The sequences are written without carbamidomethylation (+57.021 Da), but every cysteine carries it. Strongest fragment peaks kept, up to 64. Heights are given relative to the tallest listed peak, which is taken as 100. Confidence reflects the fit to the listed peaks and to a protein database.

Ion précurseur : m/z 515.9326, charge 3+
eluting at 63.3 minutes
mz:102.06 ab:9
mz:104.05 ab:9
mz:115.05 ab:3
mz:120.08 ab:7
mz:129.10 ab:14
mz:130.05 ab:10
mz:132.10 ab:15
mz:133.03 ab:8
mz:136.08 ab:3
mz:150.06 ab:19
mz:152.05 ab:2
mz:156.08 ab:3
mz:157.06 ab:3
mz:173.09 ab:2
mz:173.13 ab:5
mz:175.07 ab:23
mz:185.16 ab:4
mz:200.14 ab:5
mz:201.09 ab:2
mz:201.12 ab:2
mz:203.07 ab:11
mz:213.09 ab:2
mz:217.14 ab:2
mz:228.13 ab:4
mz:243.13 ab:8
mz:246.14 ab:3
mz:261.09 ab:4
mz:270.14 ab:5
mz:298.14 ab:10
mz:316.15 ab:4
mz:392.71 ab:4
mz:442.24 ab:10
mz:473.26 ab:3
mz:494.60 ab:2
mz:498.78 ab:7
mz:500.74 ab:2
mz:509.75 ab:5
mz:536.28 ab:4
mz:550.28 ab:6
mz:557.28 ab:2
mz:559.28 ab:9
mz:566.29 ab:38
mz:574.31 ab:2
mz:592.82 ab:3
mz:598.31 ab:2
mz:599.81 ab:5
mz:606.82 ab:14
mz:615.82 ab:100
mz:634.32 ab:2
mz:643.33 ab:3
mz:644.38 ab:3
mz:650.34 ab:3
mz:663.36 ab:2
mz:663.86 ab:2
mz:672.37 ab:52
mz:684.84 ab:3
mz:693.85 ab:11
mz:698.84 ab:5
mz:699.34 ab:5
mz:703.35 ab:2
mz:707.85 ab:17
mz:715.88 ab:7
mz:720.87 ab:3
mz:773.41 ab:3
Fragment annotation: y1 = 132.10, y8^2 = 473.26, y10^2 = 566.29, y11^2 = 615.82, y12^2 = 672.37, y13^2 = 715.88, b2 = 203.07, b3 = 316.15, b11^2 = 599.81, b12^2 = 643.33, b13^2 = 707.85, y2-H2O = 243.13, y10-H2O^2 = 557.28, y11-H2O^2 = 606.82, y12-H2O^2 = 663.36, y12-NH3^2 = 663.86, b3-H2O = 298.14, b12-H2O^2 = 634.32, b13-H2O^2 = 698.84, b13-NH3^2 = 699.34, a2 = 175.07, SI-CO internal = 173.13, SI internal = 201.12, VGER internal = 442.24, imm E = 102.06
Plausible peptides: {"DSIVGERGRLDSEL": "99%"}
Formula: C63H108N20O25 | Mass error: -2.2 ppm | Explained intensity: 65% | Cleavages seen: 8 of 13 | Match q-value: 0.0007

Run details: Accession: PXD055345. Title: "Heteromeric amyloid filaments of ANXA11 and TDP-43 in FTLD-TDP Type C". The origin of the sample is Homo sapiens. Conditions of this sample: material: prefrontal cortex, sarkosyl-insoluble filament extract; clinical group: FTLD-TDP type C; extract: sarkosyl-insoluble, chymotrypsin digest; fraction: 1. Enzyme used for proteolysis: chymotrypsin. Instrument used: Q Exactive Plus. Fragmentation used: HCD.